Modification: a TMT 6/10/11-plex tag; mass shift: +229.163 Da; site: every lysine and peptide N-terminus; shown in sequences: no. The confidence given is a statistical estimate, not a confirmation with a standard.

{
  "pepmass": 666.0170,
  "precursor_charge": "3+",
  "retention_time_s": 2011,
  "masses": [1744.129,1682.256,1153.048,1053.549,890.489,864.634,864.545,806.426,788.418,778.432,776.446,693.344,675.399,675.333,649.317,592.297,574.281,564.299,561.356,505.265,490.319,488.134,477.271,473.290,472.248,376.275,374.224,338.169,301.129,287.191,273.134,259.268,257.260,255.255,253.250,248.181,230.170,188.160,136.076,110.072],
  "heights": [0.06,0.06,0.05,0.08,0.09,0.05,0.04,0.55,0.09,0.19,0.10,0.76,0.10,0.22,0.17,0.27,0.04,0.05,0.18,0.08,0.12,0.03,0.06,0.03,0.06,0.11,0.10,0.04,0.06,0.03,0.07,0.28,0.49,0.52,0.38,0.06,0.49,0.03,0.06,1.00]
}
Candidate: GSMSTIHYNTNANK (high)
Modified residues: only the fixed ones
Monoisotopic mass: 1995.0250 Da
Precursor mass error: +2.1 ppm
Matched intensity: 69%
Source protein: p54 protein (p54, O49927)
Organism: Pisum sativum
Order not fixed by the main ion series: none
Matched peaks: 376.28 (y1), 490.32 (y2), 561.36 (y3), 675.40 (y4), 776.45 (y5), 890.49 (y6), 1053.55 (y7), 287.19 (b1), 374.22 (b2), 505.27 (b3), 592.30 (b4), 693.34 (b5), 806.43 (b6), 472.25 (b7++), 473.29 (y2-NH3), 574.28 (b4-H2O), 675.33 (b5-H2O), 788.42 (b6-H2O), 477.27 (a3), 564.30 (a4), 778.43 (a6), 273.13 (internal HY-CO), 301.13 (internal HY), 110.07 (imm(H)), 136.08 (imm(Y)), 230.17 (cleaved tag)

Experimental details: The sample is from Lathyrus oleraceus subsp. oleraceus. The proteins were cleaved with trypsin. The mass spectrometer was Q Exactive.